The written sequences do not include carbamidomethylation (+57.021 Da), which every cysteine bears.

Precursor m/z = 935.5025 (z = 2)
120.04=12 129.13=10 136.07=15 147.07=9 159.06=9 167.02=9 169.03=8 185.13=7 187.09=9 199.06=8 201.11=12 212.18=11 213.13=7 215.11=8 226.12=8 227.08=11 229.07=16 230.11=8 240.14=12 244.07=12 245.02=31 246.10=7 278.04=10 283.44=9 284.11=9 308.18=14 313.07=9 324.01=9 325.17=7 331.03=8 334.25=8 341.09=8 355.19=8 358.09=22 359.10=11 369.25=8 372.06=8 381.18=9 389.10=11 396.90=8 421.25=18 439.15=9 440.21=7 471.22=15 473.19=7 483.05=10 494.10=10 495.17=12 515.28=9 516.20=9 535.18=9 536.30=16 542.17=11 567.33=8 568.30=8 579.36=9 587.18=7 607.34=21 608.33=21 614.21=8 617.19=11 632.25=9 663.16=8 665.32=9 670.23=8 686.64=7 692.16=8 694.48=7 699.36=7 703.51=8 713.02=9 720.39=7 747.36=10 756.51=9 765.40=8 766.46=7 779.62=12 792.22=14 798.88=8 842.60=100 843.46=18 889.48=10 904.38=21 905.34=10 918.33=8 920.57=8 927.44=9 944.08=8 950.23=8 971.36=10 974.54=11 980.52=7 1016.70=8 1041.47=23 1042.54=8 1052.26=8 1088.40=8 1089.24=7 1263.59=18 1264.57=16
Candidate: DAPPLLPTDTALGIGAGYK
How sure: 99%
Mods: none
Precursor error: +1.1 ppm
Share of listed intensity explained: 28%
Bonds covered: 10 of 18
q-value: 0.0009
From protein: DNA methyltransferase 1-associated protein 1 (DMAP1, Q7K3D8)
Protein positions: 59-77
Order not fixed by the main ion series: D1-A2, P7-D9, T10-L12, G15-Y18
Assigned peaks: 129.13 = y1-H2O; 136.07 = imm. Y; 147.07 = y1; 159.06 = a2; 169.03 = b2-H2O; 187.09 = b2; 284.11 = b3; 381.18 = b4; 421.25 = y4-NH3; 494.10 = b5; 495.17 = y5; 579.36 = a6; 607.34 = b6; 608.33 = y6; 665.32 = y7; 842.60 = y17++; 920.57 = b9; 1263.59 = y13; 1264.57 = y13 M+1

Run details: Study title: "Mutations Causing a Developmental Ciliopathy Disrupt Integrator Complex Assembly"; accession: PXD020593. The study's record names Drosophila melanogaster and Homo sapiens. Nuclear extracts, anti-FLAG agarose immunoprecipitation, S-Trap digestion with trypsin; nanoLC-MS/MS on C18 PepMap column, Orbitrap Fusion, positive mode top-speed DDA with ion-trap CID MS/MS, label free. Experimental condition: strain: S2. The digestion used trypsin. Instrument for these spectra: Orbitrap Fusion. MS2 resolution: low (0.5 m/z tolerance).